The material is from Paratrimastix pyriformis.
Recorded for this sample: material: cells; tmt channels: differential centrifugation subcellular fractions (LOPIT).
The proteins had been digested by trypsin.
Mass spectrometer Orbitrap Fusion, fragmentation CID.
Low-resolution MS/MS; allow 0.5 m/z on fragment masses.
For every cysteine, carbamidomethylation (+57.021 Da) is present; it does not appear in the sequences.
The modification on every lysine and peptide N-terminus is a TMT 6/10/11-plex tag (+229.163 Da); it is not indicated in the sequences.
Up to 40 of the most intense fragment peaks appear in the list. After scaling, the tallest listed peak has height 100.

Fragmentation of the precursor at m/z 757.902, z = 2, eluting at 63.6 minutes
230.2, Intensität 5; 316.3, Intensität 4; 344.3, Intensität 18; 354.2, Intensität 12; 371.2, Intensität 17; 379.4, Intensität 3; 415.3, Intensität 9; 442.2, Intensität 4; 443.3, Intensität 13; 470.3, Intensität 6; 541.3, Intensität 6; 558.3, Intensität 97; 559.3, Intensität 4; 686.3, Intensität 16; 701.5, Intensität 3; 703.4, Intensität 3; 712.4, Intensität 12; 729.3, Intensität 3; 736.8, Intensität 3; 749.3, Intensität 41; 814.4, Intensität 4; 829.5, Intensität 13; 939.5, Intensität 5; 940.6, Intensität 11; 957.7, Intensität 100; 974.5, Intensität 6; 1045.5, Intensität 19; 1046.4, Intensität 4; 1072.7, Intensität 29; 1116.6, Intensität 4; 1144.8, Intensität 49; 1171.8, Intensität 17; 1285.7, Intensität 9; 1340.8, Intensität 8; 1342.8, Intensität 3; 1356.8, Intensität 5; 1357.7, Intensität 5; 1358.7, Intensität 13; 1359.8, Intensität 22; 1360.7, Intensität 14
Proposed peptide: NVDQAGCAVPVR - firm, 99%
PTMs: only the fixed ones; Elemental formula: C60[13C]4H108N19[15N]O20S; Intensity explained: 83%; Backbone bonds with an ion: 9 of 11; Neutral mass: 1513.789 Da
Assigned peaks: a1 (316.3), b1 (344.3), y3-NH3 (354.2), y3 (371.2), a2 or y8²⁺ (415.3), b2 (443.3), y4 (470.3), b3 (558.3), b3 iso1 (559.3), b4 (686.3), y6 (701.5), a5 (729.3), p-H2O²⁺ (749.3), b6 (814.4), y8 (829.5), y9-H2O (939.5), y9-NH3 (940.6), y9 (957.7), b7 (974.5), b8 (1045.5), b8 iso1 (1046.4), y10 (1072.7), a9 (1116.6), b9 (1144.8), y11 (1171.8), b11 (1340.8)